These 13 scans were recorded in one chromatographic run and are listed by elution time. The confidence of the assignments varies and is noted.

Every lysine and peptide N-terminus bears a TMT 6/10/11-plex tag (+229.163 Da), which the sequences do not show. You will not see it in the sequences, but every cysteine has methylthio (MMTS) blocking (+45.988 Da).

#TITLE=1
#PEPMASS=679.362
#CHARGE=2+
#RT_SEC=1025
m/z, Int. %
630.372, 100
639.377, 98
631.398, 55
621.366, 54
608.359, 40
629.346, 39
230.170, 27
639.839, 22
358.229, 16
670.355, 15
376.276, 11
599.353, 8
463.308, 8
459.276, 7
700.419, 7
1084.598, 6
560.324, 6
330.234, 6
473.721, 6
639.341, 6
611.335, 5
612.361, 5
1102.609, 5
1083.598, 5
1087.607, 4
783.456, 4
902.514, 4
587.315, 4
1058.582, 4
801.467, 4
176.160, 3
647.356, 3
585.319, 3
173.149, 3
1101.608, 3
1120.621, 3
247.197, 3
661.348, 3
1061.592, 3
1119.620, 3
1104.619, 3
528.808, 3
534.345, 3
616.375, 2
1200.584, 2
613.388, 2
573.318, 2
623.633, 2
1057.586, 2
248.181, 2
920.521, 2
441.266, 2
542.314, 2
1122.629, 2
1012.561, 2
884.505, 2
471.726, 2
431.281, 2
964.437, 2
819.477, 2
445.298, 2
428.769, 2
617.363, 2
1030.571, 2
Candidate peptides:
  QTTS[Phospho]PASK	0.99
Fragment matches:
| m/z | ion |
|---|---|
| 630.372 | prec-H3PO4 2+ |
| 631.398 | y(4) |
| 629.346 | b(4)-H3PO4 |
| 230.170 | cleaved tag |
| 358.229 | b(1) |
| 670.355 | prec-H2O 2+ |
| 376.276 | y(1) |
| 463.308 | y(2) |
| 459.276 | b(2) |
| 700.419 | y(5)-H3PO4 |
| 560.324 | b(3) |
| 330.234 | a(1) |
| 902.514 | y(7)-H3PO4 |
| 801.467 | y(6)-H3PO4 |
| 534.345 | y(3) |
| 613.388 | y(4)-H2O |
| 441.266 | b(2)-H2O |
| 542.314 | b(3)-H2O |
| 431.281 | a(2) |
| 964.437 | b(7)-H2O |
| 445.298 | y(2)-H2O |

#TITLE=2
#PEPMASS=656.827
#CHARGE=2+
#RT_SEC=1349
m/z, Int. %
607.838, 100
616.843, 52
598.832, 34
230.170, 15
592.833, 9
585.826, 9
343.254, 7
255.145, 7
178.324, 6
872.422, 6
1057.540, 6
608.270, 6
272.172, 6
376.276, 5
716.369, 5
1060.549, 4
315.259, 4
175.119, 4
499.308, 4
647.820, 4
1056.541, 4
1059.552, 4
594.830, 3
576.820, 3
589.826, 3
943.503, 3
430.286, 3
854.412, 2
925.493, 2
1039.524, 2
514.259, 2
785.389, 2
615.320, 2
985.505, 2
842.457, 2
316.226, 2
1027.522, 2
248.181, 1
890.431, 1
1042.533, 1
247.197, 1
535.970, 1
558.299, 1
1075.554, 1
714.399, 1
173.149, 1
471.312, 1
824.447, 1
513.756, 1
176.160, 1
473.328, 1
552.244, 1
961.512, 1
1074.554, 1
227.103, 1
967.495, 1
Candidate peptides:
  LSS[Phospho]TGGQTPR	0.98
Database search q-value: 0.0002
Fragment matches:
| m/z | ion |
|---|---|
| 607.838 | prec-H3PO4 2+ |
| 230.170 | cleaved tag |
| 343.254 | b(1) |
| 255.145 | y(2)-NH3 |
| 872.422 | y(9)-H3PO4 |
| 272.172 | y(2) |
| 716.369 | y(7) |
| 315.259 | a(1) |
| 175.119 | y(1) |
| 499.308 | b(3)-H3PO4 |
| 647.820 | prec-H2O 2+ |
| 943.503 | b(8)-H3PO4 |
| 430.286 | b(2) |
| 785.389 | y(8)-H3PO4 |
| 615.320 | y(6) |
| 842.457 | b(7)-H3PO4 |
| 558.299 | y(5) |
| 714.399 | b(6)-H3PO4 |

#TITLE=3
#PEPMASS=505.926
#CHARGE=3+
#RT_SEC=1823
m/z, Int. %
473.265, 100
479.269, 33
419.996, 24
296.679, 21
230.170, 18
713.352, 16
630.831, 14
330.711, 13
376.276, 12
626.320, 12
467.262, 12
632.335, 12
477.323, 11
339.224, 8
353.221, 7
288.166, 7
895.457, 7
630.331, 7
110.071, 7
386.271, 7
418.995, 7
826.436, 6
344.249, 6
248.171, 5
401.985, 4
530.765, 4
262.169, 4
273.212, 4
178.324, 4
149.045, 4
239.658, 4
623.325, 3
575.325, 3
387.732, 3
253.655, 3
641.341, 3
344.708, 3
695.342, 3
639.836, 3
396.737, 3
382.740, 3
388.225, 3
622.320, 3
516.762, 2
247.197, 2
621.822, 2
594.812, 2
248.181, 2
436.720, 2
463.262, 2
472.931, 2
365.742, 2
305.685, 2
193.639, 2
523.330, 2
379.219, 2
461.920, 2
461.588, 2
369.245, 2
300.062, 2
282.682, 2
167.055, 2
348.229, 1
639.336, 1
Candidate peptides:
  RHS[Phospho]LSCTK	0.99
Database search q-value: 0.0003
Fragment matches:
| m/z | ion |
|---|---|
| 473.265 | prec-H3PO4 3+ |
| 296.679 | b(3)-H3PO4 2+ |
| 230.170 | cleaved tag |
| 713.352 | y(4) |
| 376.276 | y(1) |
| 626.320 | y(3) |
| 477.323 | y(2) |
| 353.221 | b(4)-H3PO4 2+ |
| 895.457 | y(6)-H3PO4 |
| 110.071 | imm(H) |
| 386.271 | b(1) |
| 826.436 | y(5) |
| 262.169 | b(2) 2+ |
| 253.655 | b(2)-NH3 2+ |
| 695.342 | y(4)-H2O |
| 396.737 | b(5)-H3PO4 2+ |
| 516.762 | y(7)-H3PO4 2+ |
| 436.720 | b(5)-H2O 2+ |
| 193.639 | b(1) 2+ |
| 523.330 | b(2) |

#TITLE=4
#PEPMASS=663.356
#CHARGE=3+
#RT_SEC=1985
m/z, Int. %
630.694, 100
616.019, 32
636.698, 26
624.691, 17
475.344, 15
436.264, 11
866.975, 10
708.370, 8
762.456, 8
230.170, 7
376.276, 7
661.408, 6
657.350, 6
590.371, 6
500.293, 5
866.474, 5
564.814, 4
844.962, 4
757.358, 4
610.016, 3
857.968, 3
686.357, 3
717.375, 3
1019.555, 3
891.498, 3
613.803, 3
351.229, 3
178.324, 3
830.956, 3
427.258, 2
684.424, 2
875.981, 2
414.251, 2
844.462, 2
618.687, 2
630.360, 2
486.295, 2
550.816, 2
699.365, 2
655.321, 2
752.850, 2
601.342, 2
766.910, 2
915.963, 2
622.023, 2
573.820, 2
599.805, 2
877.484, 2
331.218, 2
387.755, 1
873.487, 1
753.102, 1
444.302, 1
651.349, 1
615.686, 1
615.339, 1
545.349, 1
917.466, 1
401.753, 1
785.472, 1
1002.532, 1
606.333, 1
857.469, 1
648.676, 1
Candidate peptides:
  TLTRTS[Phospho]QETADVK	0.98
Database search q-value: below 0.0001
Fragment matches:
| m/z | ion |
|---|---|
| 630.694 | prec-H3PO4 3+ |
| 475.344 | y(2) |
| 436.264 | b(6)-H3PO4 2+ |
| 708.370 | b(11)-H3PO4 2+ |
| 762.456 | y(5) |
| 230.170 | cleaved tag |
| 376.276 | y(1) |
| 661.408 | y(4) |
| 657.350 | prec-H2O 3+ |
| 590.371 | y(3) |
| 500.293 | b(7)-H3PO4 2+ |
| 564.814 | b(8)-H3PO4 2+ |
| 757.358 | b(11) 2+ |
| 1019.555 | y(7) |
| 891.498 | y(6) |
| 613.803 | b(8) 2+ |
| 351.229 | b(4) 2+ |
| 684.424 | b(4)-NH3 |
| 655.321 | b(9)-H2O 2+ |
| 331.218 | b(1) |
| 873.487 | y(6)-H2O |
| 444.302 | b(2) |
| 615.339 | b(9)-H3PO4 2+ |
| 545.349 | b(3) |
| 401.753 | b(5) 2+ |
| 785.472 | b(5)-NH3 |
| 1002.532 | y(7)-NH3 |

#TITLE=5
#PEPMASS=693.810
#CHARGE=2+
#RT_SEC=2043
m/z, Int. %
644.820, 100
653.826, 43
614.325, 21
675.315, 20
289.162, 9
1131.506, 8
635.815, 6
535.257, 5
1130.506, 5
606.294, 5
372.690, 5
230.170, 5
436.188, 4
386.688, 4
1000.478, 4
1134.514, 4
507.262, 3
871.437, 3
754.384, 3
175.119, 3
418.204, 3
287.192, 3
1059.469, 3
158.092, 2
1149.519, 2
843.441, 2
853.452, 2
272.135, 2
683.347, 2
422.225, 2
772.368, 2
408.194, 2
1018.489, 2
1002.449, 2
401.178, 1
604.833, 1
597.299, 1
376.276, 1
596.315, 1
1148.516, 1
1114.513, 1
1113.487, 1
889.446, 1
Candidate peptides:
  GCVAS[Phospho]PVEGGR	0.99
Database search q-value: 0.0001
Fragment matches:
| m/z | ion |
|---|---|
| 644.820 | prec-H3PO4 2+ |
| 614.325 | y(6) |
| 675.315 | b(5)-H3PO4 |
| 289.162 | y(3) |
| 535.257 | b(3) |
| 606.294 | b(4) |
| 230.170 | cleaved tag |
| 436.188 | b(2) |
| 1000.478 | b(8)-H3PO4 |
| 507.262 | a(3) |
| 871.437 | b(7)-H3PO4 |
| 754.384 | y(8)-H3PO4 |
| 175.119 | y(1) |
| 418.204 | y(4) |
| 287.192 | b(1) |
| 158.092 | y(1)-NH3 |
| 853.452 | y(9)-H3PO4 |
| 272.135 | y(3)-NH3 |
| 683.347 | y(7)-H3PO4 |
| 772.368 | b(6)-H3PO4 |
| 408.194 | a(2) |
| 1002.449 | y(10)-H3PO4 |
| 401.178 | y(4)-NH3 |
| 597.299 | y(6)-NH3 |
| 596.315 | y(6)-H2O |
| 1114.513 | b(10)-H3PO4 |

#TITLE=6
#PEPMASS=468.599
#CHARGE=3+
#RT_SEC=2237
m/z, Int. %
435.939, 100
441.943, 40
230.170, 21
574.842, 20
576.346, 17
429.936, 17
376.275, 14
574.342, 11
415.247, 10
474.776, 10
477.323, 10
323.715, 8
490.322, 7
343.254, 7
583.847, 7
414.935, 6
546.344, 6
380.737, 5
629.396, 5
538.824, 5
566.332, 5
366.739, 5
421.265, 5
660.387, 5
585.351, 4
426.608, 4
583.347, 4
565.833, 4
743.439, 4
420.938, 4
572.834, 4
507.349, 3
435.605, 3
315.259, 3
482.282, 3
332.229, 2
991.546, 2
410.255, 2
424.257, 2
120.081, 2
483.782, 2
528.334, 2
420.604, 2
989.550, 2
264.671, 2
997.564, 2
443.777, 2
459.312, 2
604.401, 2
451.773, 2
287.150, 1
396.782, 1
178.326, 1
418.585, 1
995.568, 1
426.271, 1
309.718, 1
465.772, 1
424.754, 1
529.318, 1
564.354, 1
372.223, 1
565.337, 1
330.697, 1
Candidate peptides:
  IFRNS[Phospho]TK	0.98
Fragment matches:
| m/z | ion |
|---|---|
| 435.939 | prec-H3PO4 3+ |
| 230.170 | cleaved tag |
| 376.275 | y(1) |
| 415.247 | b(5)-H3PO4 2+ |
| 477.323 | y(2) |
| 323.715 | b(3) 2+ |
| 490.322 | b(2) |
| 343.254 | b(1) |
| 546.344 | y(3)-H3PO4 |
| 380.737 | b(4) 2+ |
| 629.396 | b(3)-NH3 |
| 660.387 | y(4)-H3PO4 |
| 743.439 | b(4)-NH3 |
| 315.259 | a(1) |
| 482.282 | y(6)-H3PO4 2+ |
| 120.081 | imm(F) |
| 459.312 | y(2)-H2O |
| 465.772 | b(6)-H3PO4 2+ |
| 372.223 | b(4)-NH3 2+ |
| 330.697 | y(4)-H3PO4 2+ |

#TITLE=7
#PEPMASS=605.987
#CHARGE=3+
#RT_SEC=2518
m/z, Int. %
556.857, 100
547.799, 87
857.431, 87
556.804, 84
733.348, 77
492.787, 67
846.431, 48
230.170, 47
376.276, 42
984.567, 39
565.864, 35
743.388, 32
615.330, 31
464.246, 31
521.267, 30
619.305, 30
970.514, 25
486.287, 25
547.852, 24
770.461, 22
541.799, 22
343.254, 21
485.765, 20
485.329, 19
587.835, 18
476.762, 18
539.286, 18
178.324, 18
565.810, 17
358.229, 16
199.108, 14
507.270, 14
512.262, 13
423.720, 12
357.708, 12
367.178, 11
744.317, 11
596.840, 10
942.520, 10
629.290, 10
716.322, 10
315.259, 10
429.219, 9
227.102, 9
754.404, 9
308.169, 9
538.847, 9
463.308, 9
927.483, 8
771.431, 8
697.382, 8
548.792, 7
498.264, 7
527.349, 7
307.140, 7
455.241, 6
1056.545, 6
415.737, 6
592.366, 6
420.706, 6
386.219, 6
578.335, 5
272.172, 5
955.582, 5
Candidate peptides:
  QQEQNIINY[Phospho]K	0.99
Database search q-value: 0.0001
Fragment matches:
| m/z | ion |
|---|---|
| 857.431 | b(5) |
| 733.348 | y(3) |
| 846.431 | y(4) |
| 230.170 | cleaved tag |
| 376.276 | y(1) |
| 743.388 | b(4) |
| 615.330 | b(3) |
| 619.305 | y(2) |
| 970.514 | b(6) |
| 486.287 | b(2) |
| 358.229 | b(1) |
| 423.720 | y(4) 2+ |
| 367.178 | y(3) 2+ |
| 942.520 | a(6) |
| 716.322 | y(3)-NH3 |

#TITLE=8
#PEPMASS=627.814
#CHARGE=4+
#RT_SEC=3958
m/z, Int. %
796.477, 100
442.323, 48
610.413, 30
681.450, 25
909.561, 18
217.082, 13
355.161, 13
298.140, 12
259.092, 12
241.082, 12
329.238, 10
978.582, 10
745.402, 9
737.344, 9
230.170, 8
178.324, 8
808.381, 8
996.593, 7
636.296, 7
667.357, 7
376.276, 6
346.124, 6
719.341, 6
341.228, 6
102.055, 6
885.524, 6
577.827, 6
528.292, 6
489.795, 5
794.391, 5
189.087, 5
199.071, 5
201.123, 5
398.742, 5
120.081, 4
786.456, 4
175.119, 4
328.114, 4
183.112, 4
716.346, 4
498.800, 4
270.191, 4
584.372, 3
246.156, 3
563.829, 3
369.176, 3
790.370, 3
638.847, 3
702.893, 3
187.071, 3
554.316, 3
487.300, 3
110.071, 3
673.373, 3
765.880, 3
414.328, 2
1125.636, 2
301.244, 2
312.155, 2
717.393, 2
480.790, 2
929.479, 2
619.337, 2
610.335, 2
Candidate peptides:
  AGESVLVHGAS[Phospho]GGVGLATCQIAR	0.99
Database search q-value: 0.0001
Fragment matches:
| m/z | ion |
|---|---|
| 745.402 | b(15)-H3PO4 2+ |
| 737.344 | y(6) |
| 230.170 | cleaved tag |
| 808.381 | y(7) |
| 636.296 | y(5) |
| 667.357 | b(13)-H3PO4 2+ |
| 341.228 | y(3)-H2O |
| 102.055 | imm(E) |
| 885.524 | b(7) |
| 794.391 | b(15) 2+ |
| 786.456 | b(6) |
| 175.119 | y(1) |
| 716.346 | b(13) 2+ |
| 246.156 | y(2) |
| 369.176 | y(6) 2+ |
| 790.370 | y(7)-H2O |
| 638.847 | b(12)-H3PO4 2+ |
| 487.300 | y(4) |
| 110.071 | imm(H) |
| 673.373 | b(5) |
| 765.880 | b(14) 2+ |
| 610.335 | b(11)-H3PO4 2+ |

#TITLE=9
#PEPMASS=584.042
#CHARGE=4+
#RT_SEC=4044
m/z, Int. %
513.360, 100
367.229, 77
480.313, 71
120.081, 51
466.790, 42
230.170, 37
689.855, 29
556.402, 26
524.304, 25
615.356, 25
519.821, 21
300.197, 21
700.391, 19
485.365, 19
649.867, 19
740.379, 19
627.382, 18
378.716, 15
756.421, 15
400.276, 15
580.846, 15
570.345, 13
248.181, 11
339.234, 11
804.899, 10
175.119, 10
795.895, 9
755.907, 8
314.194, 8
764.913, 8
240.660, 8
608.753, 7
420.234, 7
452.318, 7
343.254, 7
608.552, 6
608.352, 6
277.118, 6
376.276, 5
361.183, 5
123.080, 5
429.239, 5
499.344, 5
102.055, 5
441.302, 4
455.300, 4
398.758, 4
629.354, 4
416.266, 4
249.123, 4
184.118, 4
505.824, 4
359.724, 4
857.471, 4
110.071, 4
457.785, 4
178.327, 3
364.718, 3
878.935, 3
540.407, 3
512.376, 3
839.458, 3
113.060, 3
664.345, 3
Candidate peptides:
  HLFETCS[Phospho]LDTLKGER	0.98
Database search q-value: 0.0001
Fragment matches:
| m/z | ion |
|---|---|
| 367.229 | b(1) |
| 480.313 | b(2) |
| 120.081 | imm(F) |
| 466.790 | y(6) 2+ |
| 230.170 | cleaved tag |
| 689.855 | y(10)-H3PO4 2+ |
| 524.304 | y(7) 2+ |
| 615.356 | y(9)-H3PO4 2+ |
| 740.379 | y(11)-H3PO4 2+ |
| 627.382 | b(3) |
| 378.716 | b(4) 2+ |
| 756.421 | b(4) |
| 580.846 | y(8) 2+ |
| 339.234 | a(1) |
| 804.899 | y(12)-H3PO4 2+ |
| 175.119 | y(1) |
| 314.194 | b(3) 2+ |
| 240.660 | b(2) 2+ |
| 420.234 | b(5)-H2O 2+ |
| 452.318 | a(2) |
| 277.118 | internal-FE |
| 361.183 | y(3) |
| 429.239 | b(5) 2+ |
| 102.055 | imm(E) |
| 416.266 | y(5) 2+ |
| 249.123 | internal-FE-CO |
| 184.118 | b(1) 2+ |
| 359.724 | y(4) 2+ |
| 857.471 | b(5) |
| 110.071 | imm(H) |
| 457.785 | y(6)-H2O 2+ |
| 839.458 | b(5)-H2O |
| 664.345 | y(9) 2+ |

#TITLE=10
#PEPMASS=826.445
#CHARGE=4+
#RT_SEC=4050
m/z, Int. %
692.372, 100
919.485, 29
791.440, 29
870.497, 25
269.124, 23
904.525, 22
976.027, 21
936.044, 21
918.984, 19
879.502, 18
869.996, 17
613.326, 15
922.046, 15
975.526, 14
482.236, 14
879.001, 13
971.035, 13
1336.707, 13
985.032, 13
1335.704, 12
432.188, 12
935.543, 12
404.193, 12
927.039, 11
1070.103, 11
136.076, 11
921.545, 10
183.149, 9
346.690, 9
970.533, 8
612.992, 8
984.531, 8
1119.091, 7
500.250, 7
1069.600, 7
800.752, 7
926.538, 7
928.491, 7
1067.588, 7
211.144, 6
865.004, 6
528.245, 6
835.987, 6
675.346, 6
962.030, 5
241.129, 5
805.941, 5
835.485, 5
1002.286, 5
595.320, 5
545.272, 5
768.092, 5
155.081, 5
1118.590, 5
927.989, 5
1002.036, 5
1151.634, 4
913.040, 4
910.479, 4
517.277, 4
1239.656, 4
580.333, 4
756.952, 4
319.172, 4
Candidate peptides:
  AKRSLLS[Phospho]GEETGSLPGNYLVPIYSGR	0.35
  AKRS[Phospho]LLSGEETGSLPGNYLVPIYSGR	0.25
  AKRSLLSGEET[Phospho]GSLPGNYLVPIYSGR	0.25
  something else	0.15
These differ only in where the modification sits.
Fragment matches under the best match:
| m/z | ion |
|---|---|
| 692.372 | y(6) |
| 919.485 | b(13)-H2O 2+ 13C |
| 791.440 | y(7) |
| 269.124 | internal-PGN |
| 904.525 | y(8) |
| 976.027 | b(14)-NH3 2+ |
| 936.044 | b(14)-H3PO4 2+ 13C |
| 918.984 | b(13)-H2O 2+ |
| 879.502 | b(13)-H3PO4 2+ 13C |
| 975.526 | b(14)-H2O 2+ |
| 482.236 | y(4) |
| 879.001 | b(13)-H3PO4 2+ |
| 1336.707 | y(12) 13C |
| 985.032 | b(14) 2+ 13C |
| 1335.704 | y(12) |
| 432.188 | internal-PGNY |
| 935.543 | b(14)-H3PO4 2+ |
| 1070.103 | b(17)-H3PO4 2+ 13C |
| 136.076 | imm(Y) |
| 183.149 | internal-LP-CO |
| 346.690 | y(6) 2+ |
| 984.531 | b(14) 2+ |
| 1119.091 | b(17) 2+ 13C |
| 1069.600 | b(17)-H3PO4 2+ |
| 928.491 | b(13) 2+ 13C |
| 1067.588 | y(9) |
| 211.144 | internal-LP |
| 835.987 | b(12)-H3PO4 2+ 13C |
| 675.346 | y(6)-NH3 |
| 835.485 | b(12)-H3PO4 2+ |
| 595.320 | y(5) |
| 545.272 | internal-PGNYL |
| 155.081 | internal-PG |
| 1118.590 | b(17) 2+ |
| 927.989 | b(13) 2+ |
| 319.172 | y(3) |

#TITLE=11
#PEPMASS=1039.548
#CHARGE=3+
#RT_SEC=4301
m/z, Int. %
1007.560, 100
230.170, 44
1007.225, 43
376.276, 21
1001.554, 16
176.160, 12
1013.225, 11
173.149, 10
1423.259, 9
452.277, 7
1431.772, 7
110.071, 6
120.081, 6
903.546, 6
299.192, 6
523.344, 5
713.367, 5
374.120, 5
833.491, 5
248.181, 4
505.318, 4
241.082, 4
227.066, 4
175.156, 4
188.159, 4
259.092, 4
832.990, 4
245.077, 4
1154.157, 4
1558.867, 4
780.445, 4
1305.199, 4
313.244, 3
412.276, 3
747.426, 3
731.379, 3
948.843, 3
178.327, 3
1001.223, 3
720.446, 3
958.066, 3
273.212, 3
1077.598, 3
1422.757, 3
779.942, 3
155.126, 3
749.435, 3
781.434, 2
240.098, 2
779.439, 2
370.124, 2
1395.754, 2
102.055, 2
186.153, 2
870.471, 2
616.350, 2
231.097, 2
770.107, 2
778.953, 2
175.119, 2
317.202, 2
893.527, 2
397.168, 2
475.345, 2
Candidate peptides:
  SIGEDVY[Phospho]EKPISELDRLEEK	0.50
  S[Phospho]IGEDVYEKPISELDRLEEK	0.40
These differ only in where the modification sits.
Fragment matches under the best match:
| m/z | ion |
|---|---|
| 230.170 | cleaved tag |
| 376.276 | y(1) |
| 1001.554 | y(6)-NH3 |
| 452.277 | y(5) 2+ |
| 903.546 | y(5) |
| 713.367 | b(5)-H2O |
| 505.318 | y(2) |
| 780.445 | y(11) 2+ 13C2 |
| 412.276 | b(2)-H2O |
| 731.379 | b(5) |
| 958.066 | y(12) 2+ |
| 779.942 | y(11) 2+ 13C |
| 779.439 | y(11) 2+ |
| 102.055 | imm(E) |
| 616.350 | b(4) |
| 317.202 | b(1) |

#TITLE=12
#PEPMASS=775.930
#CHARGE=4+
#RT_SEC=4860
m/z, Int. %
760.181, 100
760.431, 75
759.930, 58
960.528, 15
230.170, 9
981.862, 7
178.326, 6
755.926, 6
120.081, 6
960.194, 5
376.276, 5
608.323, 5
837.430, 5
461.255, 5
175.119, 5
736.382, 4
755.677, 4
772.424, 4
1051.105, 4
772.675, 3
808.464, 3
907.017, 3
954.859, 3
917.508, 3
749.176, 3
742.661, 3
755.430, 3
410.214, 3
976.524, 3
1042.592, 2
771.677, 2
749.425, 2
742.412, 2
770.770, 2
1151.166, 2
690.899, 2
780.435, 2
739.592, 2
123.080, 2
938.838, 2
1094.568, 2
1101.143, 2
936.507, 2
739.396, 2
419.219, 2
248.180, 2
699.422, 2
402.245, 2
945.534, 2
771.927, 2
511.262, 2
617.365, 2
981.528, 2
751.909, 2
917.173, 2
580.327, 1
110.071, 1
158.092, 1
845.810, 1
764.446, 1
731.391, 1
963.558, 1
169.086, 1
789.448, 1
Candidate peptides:
  GSSFQTVSALFRENLNKLM[Oxidation]TNLR	0.90
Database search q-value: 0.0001
Fragment matches:
| m/z | ion |
|---|---|
| 760.181 | prec-CH4SO 4+ 13C |
| 760.431 | prec-CH4SO 4+ 13C2 |
| 759.930 | prec-CH4SO 4+ |
| 230.170 | cleaved tag |
| 120.081 | imm(F) |
| 608.323 | b(4) |
| 837.430 | b(6) |
| 461.255 | b(3) |
| 175.119 | y(1) |
| 736.382 | b(5) |
| 755.430 | y(17) 3+ |
| 771.677 | prec-NH3 4+ |
| 938.838 | y(22) 3+ |
| 1094.568 | b(9) |
| 936.507 | b(7) |
| 402.245 | y(3) |
| 771.927 | prec-NH3 4+ 13C |
| 580.327 | a(4) |
| 158.092 | y(1)-NH3 |

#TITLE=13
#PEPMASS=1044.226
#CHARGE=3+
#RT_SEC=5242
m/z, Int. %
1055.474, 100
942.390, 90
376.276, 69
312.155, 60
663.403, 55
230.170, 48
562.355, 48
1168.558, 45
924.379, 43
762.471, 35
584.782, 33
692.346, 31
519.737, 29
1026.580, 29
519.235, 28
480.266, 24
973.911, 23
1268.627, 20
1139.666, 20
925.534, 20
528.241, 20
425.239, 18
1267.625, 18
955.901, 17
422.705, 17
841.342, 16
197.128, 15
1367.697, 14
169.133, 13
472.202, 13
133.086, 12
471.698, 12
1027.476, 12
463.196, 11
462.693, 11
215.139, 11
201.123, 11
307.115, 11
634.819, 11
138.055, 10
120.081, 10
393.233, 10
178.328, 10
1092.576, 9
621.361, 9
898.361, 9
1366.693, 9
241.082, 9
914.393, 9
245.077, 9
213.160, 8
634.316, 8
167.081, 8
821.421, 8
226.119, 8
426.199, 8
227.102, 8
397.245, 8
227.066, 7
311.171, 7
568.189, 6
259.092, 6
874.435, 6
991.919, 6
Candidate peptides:
  YSPDCTIIVVSNPVDILTYVTWK	0.99
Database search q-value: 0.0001
Fragment matches:
| m/z | ion |
|---|---|
| 1055.474 | b(7) |
| 942.390 | b(6) |
| 376.276 | y(1) |
| 312.155 | internal-PVD |
| 663.403 | y(3) |
| 230.170 | cleaved tag |
| 562.355 | y(2) |
| 1168.558 | b(8) |
| 924.379 | b(6)-H2O |
| 762.471 | y(4) |
| 692.346 | b(4) |
| 1026.580 | y(6) |
| 480.266 | b(2) |
| 1268.627 | b(9) 13C |
| 1139.666 | y(7) |
| 925.534 | y(5) |
| 425.239 | internal-PVDI |
| 1267.625 | b(9) |
| 841.342 | b(5) |
| 197.128 | internal-PV |
| 1367.697 | b(10) 13C |
| 169.133 | internal-PV-CO |
| 1027.476 | a(7) |
| 215.139 | internal-TI |
| 201.123 | internal-VT |
| 393.233 | b(1) |
| 1366.693 | b(10) |
| 914.393 | a(6) |
| 213.160 | internal-IV |
| 426.199 | internal-NPVD |
| 311.171 | internal-NPV |

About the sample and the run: Derived from Mus musculus. Conditions of this sample: strain: C57BL/6J; material: quadriceps muscle; extract: TiO2 phosphopeptide enrichment (acetyl-lysine flow-through); sex: male; mixed groups: young, aged, aged + Corylin, pooled reference. Proteolytic enzyme: trypsin. Tandem mass spectra were obtained on Orbitrap Fusion Lumos.